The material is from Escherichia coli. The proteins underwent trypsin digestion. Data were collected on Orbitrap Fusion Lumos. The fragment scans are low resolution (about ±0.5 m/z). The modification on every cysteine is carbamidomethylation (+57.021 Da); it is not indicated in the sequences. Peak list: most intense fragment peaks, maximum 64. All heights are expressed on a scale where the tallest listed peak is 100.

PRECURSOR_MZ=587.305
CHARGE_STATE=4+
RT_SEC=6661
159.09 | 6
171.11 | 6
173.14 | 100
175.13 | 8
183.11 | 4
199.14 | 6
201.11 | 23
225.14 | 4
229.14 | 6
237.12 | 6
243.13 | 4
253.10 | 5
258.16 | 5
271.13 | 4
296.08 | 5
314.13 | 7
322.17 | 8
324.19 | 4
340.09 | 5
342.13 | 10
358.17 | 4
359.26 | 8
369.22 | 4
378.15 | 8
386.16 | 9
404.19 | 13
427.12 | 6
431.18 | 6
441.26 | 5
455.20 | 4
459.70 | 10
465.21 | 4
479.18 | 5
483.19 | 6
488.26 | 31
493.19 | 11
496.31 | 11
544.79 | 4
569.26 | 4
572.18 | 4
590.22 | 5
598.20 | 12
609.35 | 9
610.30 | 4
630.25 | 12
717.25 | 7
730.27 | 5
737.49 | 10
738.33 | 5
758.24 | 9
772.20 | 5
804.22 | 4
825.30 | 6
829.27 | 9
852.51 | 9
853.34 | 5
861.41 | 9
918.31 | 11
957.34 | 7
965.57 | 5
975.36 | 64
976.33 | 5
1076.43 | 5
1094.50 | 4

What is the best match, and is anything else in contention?
EHHWVTYAEVEIDKLHALR (99%)

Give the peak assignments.
159.09 (immonium W); 175.13 (y1); 342.13 (y3-NH3); 359.26 (y3); 369.22 (y6²⁺); 386.16 (b3-H2O); 404.19 (b3); 496.31 (y4); 590.22 (b4); 609.35 (y5); 610.30 (y5 13C); 737.49 (y6); 738.33 (y6 13C); 829.27 (y14²⁺); 852.51 (y7); 853.34 (y7 13C); 965.57 (y8)

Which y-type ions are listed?
y1, y3, y4, y5, y6, y7, y8 and y14.